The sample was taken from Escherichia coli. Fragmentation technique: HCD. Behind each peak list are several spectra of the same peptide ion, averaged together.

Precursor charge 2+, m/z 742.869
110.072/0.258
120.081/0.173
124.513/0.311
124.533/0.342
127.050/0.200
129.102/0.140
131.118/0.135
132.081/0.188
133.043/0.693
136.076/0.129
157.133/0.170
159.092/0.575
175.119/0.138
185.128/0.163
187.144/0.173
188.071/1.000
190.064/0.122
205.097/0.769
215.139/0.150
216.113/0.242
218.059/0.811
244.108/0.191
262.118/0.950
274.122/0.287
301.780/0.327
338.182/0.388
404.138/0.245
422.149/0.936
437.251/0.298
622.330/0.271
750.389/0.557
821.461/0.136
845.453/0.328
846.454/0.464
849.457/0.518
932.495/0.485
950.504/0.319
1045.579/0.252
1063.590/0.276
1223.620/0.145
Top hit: LSHVGQQVTLC(cam)GW
Match probability: 99%
Bond coverage: 9 of 12
Protein: Aspartate--tRNA ligase (aspS, P21889)
Residues the ladder does not order: L1-H3, G5-Q6
Explained peaks: 262.118 [y2]; 422.149 [y3]; 218.059 [C(cam)G internal]; 205.097 [y1]; 133.043 [imm. C(cam)]; 159.092 [imm. W]; 750.389 [b7]; 849.457 [b8]; 932.495 [b9-H2O]; 338.182 [b3]; 950.504 [b9]; 437.251 [b4]; 274.122 [LC(cam) internal]; 1063.590 [b10]; 622.330 [b6]; 110.072 [imm. H]; 1045.579 [b10-H2O]; 404.138 [y3-H2O]; 244.108 [y2-H2O]; 187.144 [TL-CO internal]; 215.139 [TL internal]; 1223.620 [b11]; 821.461 [a8]; 190.064 [C(cam)G-CO internal]